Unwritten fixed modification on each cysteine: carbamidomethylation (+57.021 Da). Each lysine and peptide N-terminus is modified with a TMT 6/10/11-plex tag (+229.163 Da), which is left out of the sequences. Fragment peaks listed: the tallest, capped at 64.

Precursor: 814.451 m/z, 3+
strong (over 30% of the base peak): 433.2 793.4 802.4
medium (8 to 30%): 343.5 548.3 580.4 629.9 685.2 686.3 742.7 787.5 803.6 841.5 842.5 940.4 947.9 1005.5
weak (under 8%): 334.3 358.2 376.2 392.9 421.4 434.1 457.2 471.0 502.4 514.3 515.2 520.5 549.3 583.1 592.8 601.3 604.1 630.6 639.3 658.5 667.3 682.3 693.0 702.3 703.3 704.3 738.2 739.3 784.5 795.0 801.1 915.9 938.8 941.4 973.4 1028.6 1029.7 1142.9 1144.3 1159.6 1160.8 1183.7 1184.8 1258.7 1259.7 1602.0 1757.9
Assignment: NM(ox)IVVPEMVGSVVGVHN(deam)GK - firm
Modifications: oxidation on M2 and deamidation on N17
Elemental formula: C101[13C]8H183N25[15N]2O31S2
Bond coverage: 12 of 18
Protein match: 40S ribosomal protein S15-3 (PAPYR_5395, A0ABQ8UHZ8)
Organism: Paratrimastix pyriformis
Order taken from the database: N1-V4, P6-E7, S11-V12, G14-V15
Assigned peaks: 376.2: y1+; 433.2: y2+; 548.3: y3+; 685.2: y4+; 841.5: y6+; 421.4: y6++; 940.4: y7+; 1183.7: y10+; 703.3: b4+; 802.4: b5+; 1028.6: b7+; 1159.6: b8+; 1258.7: b9+; 629.9: b9++; 658.5: b10++; 801.1: b13++; 947.9: b16++; 1005.5: b17++; 358.2: y1-H2O+; 667.3: y4-H2O+; 693.0: b11-H2O++; 580.4: y15+++ or b8++; 434.1: y2+ iso1; 549.3: y3+ iso1; 704.3: b4+ iso1; 803.6: b5+ iso1; 842.5: y6+ iso1; 941.4: y7+ iso1; 1029.7: b7+ iso1; 1184.8: y10+ iso1; 1259.7: b9+ iso1

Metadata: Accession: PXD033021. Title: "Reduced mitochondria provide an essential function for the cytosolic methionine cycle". Organism: Paratrimastix pyriformis. The sample: material: cells; tmt channels: differential centrifugation subcellular fractions (LOPIT). Peptides were produced with trypsin as the protease. Instrument and fragmentation method: Orbitrap Fusion, CID. The fragment scans are low resolution (about ±0.5 m/z).